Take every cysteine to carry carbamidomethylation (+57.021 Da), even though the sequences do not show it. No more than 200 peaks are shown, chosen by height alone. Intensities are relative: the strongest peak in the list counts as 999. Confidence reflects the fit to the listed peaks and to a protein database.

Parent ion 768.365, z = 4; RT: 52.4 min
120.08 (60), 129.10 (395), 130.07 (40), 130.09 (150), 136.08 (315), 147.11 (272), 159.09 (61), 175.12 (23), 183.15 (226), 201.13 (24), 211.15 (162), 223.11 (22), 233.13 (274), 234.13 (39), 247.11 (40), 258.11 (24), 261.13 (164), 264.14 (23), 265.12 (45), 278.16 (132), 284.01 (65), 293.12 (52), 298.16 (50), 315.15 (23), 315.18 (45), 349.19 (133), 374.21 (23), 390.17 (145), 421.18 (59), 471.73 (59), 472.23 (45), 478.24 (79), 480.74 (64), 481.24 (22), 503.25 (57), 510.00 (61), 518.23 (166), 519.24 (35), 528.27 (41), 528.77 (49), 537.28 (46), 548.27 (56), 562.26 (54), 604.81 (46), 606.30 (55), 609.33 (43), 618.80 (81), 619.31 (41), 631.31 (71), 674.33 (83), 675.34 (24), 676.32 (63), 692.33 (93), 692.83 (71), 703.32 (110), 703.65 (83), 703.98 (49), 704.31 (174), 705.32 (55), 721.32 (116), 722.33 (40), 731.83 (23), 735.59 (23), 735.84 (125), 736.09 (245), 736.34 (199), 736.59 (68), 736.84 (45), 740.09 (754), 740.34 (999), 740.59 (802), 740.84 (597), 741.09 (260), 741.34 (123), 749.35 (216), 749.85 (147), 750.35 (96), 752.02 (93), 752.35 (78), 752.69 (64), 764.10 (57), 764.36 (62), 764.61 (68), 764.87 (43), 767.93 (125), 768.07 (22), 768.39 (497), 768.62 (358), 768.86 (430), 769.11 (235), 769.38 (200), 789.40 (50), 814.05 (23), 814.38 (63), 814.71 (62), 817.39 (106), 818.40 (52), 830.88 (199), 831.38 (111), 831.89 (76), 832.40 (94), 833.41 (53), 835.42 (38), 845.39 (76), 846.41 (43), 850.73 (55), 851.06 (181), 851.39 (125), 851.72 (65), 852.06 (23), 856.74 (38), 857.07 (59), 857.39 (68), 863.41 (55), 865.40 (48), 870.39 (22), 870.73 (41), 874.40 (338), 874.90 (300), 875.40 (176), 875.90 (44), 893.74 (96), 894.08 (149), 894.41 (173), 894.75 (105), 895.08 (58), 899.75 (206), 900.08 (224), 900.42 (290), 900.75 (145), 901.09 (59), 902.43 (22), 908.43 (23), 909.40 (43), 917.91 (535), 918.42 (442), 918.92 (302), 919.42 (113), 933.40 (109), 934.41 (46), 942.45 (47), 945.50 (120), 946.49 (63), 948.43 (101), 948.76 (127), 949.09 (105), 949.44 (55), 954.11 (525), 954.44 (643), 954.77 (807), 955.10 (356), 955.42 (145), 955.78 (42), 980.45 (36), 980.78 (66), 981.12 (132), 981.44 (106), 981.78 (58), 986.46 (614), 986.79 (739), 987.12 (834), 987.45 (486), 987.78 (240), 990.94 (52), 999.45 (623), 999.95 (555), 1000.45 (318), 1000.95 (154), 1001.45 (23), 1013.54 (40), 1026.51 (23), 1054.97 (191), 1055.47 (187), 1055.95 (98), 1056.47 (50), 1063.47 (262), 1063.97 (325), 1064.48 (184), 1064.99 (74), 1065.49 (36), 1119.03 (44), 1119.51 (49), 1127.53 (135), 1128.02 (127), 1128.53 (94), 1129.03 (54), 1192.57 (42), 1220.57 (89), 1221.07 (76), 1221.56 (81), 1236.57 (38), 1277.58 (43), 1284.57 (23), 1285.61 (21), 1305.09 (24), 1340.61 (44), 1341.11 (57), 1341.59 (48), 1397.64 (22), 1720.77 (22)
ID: (+42.01)-YRREAVKQYSSYNFFRPDNEEAMK
Confidence in the match: probable
Modified residues: acetylation on the N-terminus
Elemental formula: C136H200N38O42S
Interpreted peaks: immonium F at 120.08 | y1-H2O at 129.10 | y1-NH3 at 130.09 | immonium Y at 136.08 | y1 at 147.11 | y2-NH3 at 261.13 | y2 at 278.16 | y3 at 349.19 | y4 at 478.24 | y10++ at 618.80 | y10++ M+1 at 619.31 | y11++ at 692.33 | y11++ M+1 at 692.83 | y6-H2O at 703.32 | y6 at 721.32 | y6 M+1 at 722.33 | y12-H2O++ at 740.34 | y12-H2O++ M+1 at 740.84 | y12++ at 749.35 | y12++ M+1 at 749.85 | y18+++ at 752.02 | y18+++ M+1 at 752.35 | y18+++ M+2 at 752.69 | y13++ at 830.88 | y13++ M+1 at 831.38 | y13++ M+2 at 831.89 | y13++ M+3 at 832.40 | b13-H2O++ at 835.42 | y14-H2O++ at 865.40 | y14++ at 874.40 | y14++ M+1 at 874.90 | y14++ M+2 at 875.40 | y14++ M+3 at 875.90 | y15-NH3++ at 909.40 | y15++ at 917.91 | y15++ M+1 at 918.42 | y15++ M+2 at 918.92 | y15++ M+3 at 919.42 | y8 at 933.40 | y8 M+1 at 934.41 | y16-NH3++ at 990.94 | y16++ at 999.45 | y16++ M+1 at 999.95 | y16++ M+2 at 1000.45 | y16++ M+3 at 1000.95 | y17-NH3++ at 1054.97 | y17-NH3++ M+1 at 1055.47 | y17++ at 1063.47 | y17++ M+1 at 1063.97 | y17++ M+2 at 1064.48 | y18-NH3++ at 1119.03 | y18++ at 1127.53 | y10 at 1236.57

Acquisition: Sample origin: Homo sapiens. Fragmentation | HCD.